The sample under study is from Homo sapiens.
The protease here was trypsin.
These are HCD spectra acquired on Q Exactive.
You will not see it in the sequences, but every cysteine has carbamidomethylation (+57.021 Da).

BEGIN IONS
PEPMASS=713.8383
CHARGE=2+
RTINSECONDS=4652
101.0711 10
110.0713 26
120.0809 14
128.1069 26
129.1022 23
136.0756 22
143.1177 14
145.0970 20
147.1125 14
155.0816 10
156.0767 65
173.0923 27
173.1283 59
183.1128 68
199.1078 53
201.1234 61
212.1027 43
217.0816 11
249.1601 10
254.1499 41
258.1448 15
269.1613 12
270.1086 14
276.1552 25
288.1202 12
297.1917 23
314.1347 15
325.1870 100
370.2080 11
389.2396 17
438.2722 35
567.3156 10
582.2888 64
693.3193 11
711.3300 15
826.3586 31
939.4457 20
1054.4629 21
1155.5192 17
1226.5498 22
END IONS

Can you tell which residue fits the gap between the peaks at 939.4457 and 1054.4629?
The distance between the peaks is 115.0172, which fits the residue mass of aspartate (D), 115.0269.

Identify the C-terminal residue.
That is histidine (H).

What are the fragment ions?
y1 (156.0767); y2 (269.1613); y3 (370.2080); y5 (582.2888); y6 (711.3300); y7 (826.3586); y8 (939.4457); y9 (1054.4629); y10 (1155.5192); y11 (1226.5498); b2 (201.1234); y6-H2O (693.3193); b2-H2O (183.1128); b3-H2O (254.1499); a2 (173.1283); int(TA-CO) (145.0970); int(TA-H2O) (155.0816); int(TA) (173.0923); int(TD) (217.0816); int(ATD-H2O) (270.1086); int(ATD) (288.1202); int(PDT) (314.1347); Imm-H (110.0713)

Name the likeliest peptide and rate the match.
VTATDLDEPDTLH
Match confidence: 99%
Lower-ranked matches: none